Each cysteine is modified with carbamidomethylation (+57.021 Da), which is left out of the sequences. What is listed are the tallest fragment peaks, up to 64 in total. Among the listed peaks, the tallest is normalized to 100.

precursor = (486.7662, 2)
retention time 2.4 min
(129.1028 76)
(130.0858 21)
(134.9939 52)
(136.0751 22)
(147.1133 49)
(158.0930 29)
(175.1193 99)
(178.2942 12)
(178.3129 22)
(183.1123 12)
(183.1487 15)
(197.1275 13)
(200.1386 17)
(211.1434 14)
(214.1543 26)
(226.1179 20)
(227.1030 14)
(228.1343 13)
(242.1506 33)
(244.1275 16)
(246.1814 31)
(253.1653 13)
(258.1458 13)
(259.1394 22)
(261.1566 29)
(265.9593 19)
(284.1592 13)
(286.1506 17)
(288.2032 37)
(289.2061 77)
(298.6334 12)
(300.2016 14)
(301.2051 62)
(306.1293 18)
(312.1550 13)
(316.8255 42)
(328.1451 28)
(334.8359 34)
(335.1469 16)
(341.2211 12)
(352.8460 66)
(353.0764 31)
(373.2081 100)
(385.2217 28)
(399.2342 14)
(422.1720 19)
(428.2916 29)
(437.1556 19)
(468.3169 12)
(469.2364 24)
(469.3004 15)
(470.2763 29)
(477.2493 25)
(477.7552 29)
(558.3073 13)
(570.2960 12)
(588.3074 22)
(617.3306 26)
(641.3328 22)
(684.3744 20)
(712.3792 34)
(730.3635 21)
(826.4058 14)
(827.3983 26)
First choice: IRN[Deamidated]GQAANK
Chance of being right: 98%
Competing matches: nothing close
Modified residues: deamidation on N3
Explained intensity: 23%
Bonds covered: 5 of 8
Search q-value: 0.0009
Observed mass: 971.518 Da
Assignments: y1-H2O 129.1028, y1-NH3 130.0858, y1 147.1133, y2-NH3 244.1275, b2-NH3 253.1653, y2 261.1566, y6-NH3^2 286.1506, b3 385.2217, parent-H2O^2 477.7552, b5 570.2960, y6 588.3074, b6 641.3328, a7 684.3744, b7 712.3792, b8 826.4058

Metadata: The peptides result from digestion with trypsin. Run on Orbitrap Fusion Lumos, fragmented with HCD.